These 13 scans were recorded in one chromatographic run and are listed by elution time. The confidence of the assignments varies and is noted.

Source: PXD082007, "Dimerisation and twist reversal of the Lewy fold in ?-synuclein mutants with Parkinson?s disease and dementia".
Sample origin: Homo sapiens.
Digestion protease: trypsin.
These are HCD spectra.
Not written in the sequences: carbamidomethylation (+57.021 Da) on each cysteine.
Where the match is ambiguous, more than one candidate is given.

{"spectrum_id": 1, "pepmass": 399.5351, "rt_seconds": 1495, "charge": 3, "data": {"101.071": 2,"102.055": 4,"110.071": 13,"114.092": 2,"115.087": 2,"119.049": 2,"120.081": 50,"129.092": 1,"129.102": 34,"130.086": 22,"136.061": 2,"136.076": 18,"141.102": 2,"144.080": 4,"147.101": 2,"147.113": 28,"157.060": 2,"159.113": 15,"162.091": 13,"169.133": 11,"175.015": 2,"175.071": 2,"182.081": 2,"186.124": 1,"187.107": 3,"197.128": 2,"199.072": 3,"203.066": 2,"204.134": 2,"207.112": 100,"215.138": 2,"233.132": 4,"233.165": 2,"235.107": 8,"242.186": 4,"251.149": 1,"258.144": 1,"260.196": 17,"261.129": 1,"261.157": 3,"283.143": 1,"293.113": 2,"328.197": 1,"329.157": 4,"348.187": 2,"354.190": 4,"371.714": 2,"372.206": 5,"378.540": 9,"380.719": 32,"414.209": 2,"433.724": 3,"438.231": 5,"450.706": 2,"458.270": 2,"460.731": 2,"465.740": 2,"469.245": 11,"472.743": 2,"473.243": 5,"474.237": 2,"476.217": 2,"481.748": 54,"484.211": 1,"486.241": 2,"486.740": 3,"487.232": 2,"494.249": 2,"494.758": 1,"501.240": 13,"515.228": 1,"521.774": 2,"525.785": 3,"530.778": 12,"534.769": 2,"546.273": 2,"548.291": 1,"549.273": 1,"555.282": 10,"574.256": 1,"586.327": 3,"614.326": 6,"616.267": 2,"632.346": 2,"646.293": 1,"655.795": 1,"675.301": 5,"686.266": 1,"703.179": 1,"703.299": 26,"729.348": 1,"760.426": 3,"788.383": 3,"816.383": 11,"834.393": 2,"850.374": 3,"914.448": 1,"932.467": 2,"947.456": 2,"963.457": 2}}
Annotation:
mz,ion
101.071,imm(Q)
102.055,imm(E)
120.081,imm(F)
129.102,y1-H2O
130.086,y1-NH3
147.113,y1
175.071,internal-SD-CO
203.066,internal-SD
207.112,a2
235.107,b2
242.186,y2-H2O
260.196,y2
371.714,y6-H2O^2+
380.719,y6^2+
438.231,y7^2+
472.743,y8-H2O^2+
481.748,y8^2+
501.240,internal-QRSE
546.273,y9-H2O^2+
555.282,y9^2+
760.426,y6
Matches:
* SFSDQRSELK (0.90)
Precursor mass error: +0.1 ppm
Taxon: Homo sapiens
Measured neutral mass: 1195.583 Da

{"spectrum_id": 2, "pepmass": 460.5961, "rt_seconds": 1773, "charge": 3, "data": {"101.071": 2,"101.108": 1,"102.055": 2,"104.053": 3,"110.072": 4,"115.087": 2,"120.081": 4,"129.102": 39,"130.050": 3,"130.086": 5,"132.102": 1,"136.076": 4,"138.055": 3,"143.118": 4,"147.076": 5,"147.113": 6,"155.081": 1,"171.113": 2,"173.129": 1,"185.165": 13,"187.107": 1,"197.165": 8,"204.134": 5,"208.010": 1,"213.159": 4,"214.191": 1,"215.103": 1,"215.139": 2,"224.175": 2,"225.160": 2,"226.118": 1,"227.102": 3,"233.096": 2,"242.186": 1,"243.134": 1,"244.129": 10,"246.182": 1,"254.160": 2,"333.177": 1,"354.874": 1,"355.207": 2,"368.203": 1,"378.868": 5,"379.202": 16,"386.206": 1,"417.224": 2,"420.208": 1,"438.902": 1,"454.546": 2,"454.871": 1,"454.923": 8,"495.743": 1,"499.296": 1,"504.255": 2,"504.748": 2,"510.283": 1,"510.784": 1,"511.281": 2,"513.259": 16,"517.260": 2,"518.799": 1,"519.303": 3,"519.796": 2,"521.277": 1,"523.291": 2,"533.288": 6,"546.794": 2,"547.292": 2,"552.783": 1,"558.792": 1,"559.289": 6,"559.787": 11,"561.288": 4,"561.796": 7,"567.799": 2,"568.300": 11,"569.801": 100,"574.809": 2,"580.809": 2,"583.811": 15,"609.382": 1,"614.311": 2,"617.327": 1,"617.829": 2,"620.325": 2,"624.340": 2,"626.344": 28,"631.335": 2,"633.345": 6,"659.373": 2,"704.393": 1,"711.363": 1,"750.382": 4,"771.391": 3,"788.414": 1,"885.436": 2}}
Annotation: none
Matches: unidentified
Measured neutral mass: 1378.766 Da

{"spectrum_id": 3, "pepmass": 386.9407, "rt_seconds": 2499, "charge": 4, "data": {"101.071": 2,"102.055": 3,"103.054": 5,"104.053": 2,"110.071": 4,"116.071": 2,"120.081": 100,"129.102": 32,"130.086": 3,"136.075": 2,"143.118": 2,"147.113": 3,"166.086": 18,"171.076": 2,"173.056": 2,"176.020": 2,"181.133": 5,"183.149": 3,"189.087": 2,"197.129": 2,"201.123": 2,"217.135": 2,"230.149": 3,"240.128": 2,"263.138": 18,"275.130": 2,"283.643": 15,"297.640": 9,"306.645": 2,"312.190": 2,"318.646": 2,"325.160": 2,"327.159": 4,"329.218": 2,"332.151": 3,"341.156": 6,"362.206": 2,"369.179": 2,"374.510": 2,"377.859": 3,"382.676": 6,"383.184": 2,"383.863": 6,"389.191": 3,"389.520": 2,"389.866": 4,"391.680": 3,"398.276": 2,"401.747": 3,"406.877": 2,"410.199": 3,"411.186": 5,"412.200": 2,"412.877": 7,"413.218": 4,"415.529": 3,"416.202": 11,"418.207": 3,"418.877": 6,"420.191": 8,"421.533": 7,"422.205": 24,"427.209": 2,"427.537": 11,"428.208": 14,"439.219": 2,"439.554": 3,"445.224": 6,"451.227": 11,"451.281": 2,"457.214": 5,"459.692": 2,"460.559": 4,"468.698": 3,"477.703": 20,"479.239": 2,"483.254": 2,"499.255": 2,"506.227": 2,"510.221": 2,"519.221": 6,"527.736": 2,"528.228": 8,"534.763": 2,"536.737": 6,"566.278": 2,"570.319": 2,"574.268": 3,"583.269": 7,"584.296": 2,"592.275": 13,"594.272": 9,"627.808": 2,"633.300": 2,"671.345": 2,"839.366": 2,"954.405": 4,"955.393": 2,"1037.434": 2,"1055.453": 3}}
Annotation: none
Matches: unknown
Measured neutral mass: 1543.734 Da

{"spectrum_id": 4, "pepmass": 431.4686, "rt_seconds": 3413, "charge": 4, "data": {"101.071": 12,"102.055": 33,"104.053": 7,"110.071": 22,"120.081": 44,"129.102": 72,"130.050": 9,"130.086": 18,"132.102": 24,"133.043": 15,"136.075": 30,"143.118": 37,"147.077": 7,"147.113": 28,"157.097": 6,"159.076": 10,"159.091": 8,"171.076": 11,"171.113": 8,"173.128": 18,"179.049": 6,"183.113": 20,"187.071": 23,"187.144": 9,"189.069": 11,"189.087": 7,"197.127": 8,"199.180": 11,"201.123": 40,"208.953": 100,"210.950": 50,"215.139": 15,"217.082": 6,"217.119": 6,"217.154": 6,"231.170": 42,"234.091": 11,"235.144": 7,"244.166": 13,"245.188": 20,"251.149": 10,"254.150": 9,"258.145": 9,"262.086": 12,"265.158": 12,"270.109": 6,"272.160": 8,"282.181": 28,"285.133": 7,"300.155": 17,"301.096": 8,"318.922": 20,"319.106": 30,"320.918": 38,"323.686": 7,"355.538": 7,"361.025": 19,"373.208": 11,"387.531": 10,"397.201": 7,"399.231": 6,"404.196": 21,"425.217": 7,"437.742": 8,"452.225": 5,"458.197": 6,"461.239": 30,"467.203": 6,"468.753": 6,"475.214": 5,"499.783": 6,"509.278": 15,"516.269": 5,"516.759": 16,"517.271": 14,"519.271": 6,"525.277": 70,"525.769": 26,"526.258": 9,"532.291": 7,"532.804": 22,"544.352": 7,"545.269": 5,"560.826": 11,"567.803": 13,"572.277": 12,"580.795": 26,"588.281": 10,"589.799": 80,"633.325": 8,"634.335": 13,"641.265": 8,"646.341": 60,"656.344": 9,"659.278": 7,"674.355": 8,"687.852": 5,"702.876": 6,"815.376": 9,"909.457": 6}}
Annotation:
mz,ion
101.071,imm(Q)
102.055,imm(E)
120.081,imm(F)
129.102,y1-H2O
130.086,y1-NH3
133.043,a1
147.113,y1
234.091,a2
254.150,internal-TGI-H2O
258.145,y2-H2O
262.086,b2
272.160,internal-TGI
301.096,b3-H2O
319.106,b3
516.269,y8-H2O^2+
516.759,y8-NH3^2+
525.277,y8^2+
526.258,b13^3+
580.795,y9-H2O^2+
589.799,y9^2+
646.341,y10^2+
702.876,y11^2+
Matches:
* CTGILEQGRFEREK (0.90)
Precursor mass error: -3.8 ppm
Taxon: Homo sapiens
Measured neutral mass: 1721.845 Da

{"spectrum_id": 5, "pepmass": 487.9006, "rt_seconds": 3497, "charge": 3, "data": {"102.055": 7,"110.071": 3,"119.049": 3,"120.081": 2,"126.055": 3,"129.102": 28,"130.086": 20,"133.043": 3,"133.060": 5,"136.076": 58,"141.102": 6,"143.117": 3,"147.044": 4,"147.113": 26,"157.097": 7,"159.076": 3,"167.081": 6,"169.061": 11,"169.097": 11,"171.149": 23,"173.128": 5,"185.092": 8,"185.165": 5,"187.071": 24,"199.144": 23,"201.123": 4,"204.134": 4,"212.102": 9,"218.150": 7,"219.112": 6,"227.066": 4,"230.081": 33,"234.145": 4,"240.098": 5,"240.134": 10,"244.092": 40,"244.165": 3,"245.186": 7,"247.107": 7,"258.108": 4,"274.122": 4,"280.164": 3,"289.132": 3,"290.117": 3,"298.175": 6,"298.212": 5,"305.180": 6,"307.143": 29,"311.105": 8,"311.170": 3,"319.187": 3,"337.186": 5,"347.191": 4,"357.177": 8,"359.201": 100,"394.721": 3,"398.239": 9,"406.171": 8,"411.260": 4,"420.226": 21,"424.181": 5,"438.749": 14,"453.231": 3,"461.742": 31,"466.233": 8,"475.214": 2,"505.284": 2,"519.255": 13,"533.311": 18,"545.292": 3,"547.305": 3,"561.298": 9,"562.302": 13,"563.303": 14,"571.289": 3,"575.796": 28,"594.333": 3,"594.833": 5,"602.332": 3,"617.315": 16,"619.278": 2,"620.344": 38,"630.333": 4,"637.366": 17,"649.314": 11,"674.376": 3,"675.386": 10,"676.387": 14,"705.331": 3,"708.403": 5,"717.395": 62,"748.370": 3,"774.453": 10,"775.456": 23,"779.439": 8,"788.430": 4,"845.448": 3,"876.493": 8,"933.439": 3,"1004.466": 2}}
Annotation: none
Matches: no peptide assigned
Measured neutral mass: 1460.680 Da
A peptide near this m/z would explain some peaks: EGAPSLLCK [z=2] - y1 147.113, b2 187.071, b3 258.108, y2 307.143, y3 420.226, y4 533.311, y5 620.344, y6 717.395, y7 788.430

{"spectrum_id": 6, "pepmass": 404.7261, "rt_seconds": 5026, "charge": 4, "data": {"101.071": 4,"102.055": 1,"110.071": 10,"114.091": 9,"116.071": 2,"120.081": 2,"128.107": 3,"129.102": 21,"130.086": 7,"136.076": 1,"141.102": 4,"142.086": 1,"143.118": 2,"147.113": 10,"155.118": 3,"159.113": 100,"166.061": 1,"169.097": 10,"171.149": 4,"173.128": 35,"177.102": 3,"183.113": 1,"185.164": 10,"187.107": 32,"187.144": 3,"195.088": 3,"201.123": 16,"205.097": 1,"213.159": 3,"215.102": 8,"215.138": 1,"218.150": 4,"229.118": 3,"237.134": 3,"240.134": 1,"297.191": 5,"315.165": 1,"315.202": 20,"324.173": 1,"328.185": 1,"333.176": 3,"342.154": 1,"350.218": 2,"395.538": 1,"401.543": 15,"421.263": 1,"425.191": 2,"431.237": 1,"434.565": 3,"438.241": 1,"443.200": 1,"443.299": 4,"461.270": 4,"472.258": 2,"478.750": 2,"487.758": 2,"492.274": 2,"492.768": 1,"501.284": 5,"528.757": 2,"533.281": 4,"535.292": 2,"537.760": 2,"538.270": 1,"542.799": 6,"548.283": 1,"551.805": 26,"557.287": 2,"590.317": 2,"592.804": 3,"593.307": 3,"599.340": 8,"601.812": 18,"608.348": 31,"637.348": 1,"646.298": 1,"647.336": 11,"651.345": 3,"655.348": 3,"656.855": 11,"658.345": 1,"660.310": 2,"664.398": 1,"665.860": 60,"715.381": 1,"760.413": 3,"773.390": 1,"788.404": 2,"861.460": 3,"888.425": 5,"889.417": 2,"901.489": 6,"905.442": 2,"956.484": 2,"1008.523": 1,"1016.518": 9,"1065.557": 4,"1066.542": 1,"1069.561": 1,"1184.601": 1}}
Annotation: none
Matches: no peptide assigned
Measured neutral mass: 1614.875 Da
A peptide near this m/z would explain some peaks: TVIVHGFTLGEKGEK [z=4] - y1 147.113, b2 201.123, y3 333.176, y4 461.270, y5 590.317, y6 647.336, y10 1065.557

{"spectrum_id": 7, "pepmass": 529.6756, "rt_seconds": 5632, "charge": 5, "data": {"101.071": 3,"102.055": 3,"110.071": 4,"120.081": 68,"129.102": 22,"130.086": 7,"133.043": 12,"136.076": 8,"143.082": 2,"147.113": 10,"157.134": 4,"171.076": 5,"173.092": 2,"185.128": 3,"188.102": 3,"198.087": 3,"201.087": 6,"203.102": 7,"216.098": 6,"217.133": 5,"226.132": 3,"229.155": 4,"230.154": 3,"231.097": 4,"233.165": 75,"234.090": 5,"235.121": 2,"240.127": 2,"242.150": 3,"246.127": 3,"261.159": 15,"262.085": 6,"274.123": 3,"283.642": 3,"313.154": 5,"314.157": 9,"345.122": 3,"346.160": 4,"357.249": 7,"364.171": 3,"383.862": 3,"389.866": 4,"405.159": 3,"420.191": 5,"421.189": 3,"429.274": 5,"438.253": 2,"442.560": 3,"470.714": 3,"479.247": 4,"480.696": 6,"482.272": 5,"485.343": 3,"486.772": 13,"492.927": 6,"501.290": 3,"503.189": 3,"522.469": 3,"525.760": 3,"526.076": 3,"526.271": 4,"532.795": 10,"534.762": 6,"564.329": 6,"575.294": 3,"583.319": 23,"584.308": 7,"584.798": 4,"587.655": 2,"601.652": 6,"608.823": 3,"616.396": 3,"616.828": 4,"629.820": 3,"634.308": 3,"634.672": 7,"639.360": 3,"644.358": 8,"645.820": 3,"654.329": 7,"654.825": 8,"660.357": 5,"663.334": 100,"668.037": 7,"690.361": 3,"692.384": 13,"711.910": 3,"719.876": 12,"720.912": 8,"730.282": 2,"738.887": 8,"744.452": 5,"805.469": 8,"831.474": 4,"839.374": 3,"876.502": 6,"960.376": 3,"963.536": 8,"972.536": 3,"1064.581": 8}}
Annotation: none
Matches: unidentified
Measured neutral mass: 2643.342 Da

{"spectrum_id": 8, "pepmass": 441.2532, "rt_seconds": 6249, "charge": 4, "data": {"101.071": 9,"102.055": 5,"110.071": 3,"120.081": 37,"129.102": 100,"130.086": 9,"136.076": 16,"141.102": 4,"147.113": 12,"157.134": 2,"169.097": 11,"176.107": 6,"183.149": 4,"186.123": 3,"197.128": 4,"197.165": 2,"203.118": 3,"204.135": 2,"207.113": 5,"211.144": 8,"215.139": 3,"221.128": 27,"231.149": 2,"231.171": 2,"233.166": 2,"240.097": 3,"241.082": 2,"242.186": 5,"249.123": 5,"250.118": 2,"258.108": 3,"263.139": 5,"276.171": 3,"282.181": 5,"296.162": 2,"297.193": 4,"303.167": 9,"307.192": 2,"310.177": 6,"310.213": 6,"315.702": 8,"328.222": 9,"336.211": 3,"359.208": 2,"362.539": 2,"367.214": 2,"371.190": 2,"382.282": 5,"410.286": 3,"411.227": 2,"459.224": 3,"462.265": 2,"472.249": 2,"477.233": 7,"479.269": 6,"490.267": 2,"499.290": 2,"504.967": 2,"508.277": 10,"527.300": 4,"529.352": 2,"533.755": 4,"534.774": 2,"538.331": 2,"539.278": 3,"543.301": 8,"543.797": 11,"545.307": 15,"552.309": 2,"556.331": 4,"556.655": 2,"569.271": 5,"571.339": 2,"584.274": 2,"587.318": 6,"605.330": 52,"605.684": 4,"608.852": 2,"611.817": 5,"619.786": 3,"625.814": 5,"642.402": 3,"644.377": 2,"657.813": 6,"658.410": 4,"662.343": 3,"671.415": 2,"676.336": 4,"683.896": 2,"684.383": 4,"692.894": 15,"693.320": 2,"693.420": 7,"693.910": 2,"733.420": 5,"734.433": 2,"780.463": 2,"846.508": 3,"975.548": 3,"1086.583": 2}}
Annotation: none
Matches: no reliable match
Measured neutral mass: 1760.984 Da
A peptide near this m/z would explain some peaks: TFKPAIQELKPPTYK [z=4] - y1 147.113, b2 249.123, y2 310.177, y4 508.277, b5 545.307, y5 605.330, y6 733.420, y7 846.508, y8 975.548

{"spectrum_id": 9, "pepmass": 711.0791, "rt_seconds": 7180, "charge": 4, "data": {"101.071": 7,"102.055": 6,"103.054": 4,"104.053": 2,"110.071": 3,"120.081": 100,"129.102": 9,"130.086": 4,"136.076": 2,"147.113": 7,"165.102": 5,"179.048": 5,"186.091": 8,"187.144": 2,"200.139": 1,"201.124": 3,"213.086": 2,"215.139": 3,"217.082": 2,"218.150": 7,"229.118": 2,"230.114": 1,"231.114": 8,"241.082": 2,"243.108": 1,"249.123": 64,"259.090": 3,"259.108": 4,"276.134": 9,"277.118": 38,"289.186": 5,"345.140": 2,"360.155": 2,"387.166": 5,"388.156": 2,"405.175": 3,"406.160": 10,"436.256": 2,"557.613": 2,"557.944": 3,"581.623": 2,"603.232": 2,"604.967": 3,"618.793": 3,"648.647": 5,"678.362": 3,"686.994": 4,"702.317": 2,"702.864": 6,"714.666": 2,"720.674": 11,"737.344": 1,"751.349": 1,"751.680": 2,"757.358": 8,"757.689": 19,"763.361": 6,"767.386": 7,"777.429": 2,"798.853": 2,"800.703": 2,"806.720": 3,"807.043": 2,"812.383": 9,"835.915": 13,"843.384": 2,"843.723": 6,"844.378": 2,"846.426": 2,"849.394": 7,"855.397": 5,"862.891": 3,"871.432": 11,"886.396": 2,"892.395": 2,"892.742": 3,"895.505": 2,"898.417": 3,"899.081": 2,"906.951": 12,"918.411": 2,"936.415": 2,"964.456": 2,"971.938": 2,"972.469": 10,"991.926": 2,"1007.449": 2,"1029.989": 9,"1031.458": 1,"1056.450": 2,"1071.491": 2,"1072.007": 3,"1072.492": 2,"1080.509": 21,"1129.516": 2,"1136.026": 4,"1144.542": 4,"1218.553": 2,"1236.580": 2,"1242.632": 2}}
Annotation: none
Matches: unknown
Measured neutral mass: 2840.287 Da

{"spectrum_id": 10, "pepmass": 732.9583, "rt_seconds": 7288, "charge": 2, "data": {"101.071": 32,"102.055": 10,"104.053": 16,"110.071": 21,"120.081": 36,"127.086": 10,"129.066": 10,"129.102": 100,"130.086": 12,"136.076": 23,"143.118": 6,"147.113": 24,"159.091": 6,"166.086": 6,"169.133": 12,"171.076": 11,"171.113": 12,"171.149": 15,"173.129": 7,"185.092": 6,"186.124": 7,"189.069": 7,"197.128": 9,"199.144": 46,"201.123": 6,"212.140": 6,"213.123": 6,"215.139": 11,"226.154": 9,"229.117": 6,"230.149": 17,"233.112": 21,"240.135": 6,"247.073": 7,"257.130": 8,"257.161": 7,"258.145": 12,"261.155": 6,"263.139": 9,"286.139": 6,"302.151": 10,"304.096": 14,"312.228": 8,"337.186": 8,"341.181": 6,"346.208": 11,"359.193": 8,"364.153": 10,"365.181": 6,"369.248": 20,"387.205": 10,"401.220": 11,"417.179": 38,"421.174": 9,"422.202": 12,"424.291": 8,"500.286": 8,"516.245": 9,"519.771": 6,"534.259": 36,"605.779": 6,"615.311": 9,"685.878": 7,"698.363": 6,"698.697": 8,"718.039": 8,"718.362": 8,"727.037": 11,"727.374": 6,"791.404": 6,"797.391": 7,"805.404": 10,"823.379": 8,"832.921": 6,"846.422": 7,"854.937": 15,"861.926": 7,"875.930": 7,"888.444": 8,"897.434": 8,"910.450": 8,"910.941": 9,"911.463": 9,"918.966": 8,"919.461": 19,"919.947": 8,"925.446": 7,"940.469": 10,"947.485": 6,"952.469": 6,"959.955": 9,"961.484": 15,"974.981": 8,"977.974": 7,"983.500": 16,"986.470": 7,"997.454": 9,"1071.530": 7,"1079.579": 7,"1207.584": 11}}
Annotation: none
Matches: unassigned
Measured neutral mass: 1463.902 Da

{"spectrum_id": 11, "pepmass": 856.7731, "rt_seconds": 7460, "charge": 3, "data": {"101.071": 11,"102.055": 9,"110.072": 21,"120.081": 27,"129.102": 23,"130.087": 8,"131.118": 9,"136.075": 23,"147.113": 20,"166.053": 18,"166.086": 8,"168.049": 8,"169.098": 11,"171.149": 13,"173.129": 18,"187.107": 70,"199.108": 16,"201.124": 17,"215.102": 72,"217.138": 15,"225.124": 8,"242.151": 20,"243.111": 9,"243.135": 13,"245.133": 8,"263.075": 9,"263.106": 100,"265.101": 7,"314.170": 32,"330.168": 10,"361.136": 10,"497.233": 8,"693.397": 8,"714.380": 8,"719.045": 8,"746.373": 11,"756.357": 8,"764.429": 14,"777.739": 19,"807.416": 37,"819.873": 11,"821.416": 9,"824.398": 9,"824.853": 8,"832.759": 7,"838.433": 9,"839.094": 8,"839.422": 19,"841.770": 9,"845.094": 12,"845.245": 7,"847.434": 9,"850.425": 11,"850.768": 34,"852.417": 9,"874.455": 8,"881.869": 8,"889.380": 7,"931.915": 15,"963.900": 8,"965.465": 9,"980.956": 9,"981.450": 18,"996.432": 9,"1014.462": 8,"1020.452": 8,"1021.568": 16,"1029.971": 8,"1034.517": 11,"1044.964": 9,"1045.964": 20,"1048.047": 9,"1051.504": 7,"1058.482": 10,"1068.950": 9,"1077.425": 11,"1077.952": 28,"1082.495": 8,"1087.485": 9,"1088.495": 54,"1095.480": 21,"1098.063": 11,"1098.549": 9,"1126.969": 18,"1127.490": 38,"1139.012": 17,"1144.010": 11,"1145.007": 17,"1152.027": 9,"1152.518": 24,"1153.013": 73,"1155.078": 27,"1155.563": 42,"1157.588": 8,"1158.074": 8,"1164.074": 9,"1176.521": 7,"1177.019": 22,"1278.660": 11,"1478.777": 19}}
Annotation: none
Matches: no peptide assigned
Measured neutral mass: 2567.297 Da

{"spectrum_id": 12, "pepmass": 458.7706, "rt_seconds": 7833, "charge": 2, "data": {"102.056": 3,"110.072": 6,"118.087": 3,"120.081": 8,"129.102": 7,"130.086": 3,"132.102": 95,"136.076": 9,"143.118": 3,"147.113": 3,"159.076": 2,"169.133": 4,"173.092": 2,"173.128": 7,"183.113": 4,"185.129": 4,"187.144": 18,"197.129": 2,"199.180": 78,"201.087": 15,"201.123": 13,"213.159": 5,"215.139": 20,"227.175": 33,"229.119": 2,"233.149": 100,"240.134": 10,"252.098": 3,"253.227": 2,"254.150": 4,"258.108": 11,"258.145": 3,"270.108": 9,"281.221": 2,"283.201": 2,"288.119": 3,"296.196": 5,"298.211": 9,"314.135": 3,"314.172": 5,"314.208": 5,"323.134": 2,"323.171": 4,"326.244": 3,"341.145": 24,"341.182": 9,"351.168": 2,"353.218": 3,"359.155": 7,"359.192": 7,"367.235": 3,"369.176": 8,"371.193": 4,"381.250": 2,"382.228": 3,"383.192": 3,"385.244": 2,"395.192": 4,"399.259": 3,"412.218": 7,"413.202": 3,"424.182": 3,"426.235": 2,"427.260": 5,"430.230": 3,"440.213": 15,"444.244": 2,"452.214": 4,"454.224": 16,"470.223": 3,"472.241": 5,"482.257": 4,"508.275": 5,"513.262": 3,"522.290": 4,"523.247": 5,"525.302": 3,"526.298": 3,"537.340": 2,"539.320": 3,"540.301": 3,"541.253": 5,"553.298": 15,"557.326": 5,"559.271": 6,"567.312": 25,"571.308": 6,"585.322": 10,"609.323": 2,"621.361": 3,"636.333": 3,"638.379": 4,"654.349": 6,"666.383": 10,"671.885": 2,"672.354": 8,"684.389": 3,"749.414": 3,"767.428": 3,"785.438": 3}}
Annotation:
mz,ion
102.056,y1-H2O
215.139,y2-H2O
233.149,y2
314.208,y3-H2O
326.244,internal-LVL
444.244,a5
454.224,b5-H2O
472.241,b5
557.326,a6
567.312,b6-H2O
585.322,b6
666.383,b7-H2O
684.389,b7
Matches:
* SSLPSLVLT (0.30)
Measured neutral mass: 915.527 Da

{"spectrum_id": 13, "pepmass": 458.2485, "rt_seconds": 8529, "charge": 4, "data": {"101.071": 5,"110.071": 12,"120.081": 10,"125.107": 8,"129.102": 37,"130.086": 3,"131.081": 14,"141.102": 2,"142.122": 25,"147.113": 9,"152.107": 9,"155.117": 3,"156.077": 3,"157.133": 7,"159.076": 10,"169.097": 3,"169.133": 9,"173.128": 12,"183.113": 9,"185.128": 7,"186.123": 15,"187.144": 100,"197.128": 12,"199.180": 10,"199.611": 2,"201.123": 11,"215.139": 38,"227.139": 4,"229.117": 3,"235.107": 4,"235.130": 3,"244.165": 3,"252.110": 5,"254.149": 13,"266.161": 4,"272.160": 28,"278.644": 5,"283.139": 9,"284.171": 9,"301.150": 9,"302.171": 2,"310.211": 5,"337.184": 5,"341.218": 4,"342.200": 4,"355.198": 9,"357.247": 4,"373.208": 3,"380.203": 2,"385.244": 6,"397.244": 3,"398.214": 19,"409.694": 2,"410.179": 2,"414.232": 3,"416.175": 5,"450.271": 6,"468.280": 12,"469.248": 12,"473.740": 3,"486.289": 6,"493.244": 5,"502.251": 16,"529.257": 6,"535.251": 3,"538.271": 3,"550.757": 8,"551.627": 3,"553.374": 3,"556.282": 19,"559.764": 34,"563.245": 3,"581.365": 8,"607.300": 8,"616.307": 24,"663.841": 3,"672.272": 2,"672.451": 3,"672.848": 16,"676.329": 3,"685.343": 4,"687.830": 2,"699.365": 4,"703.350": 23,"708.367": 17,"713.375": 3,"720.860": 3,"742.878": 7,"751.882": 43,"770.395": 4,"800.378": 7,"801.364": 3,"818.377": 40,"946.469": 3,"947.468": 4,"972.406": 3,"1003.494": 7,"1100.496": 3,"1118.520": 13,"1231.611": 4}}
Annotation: none
Matches: unknown
Measured neutral mass: 1828.965 Da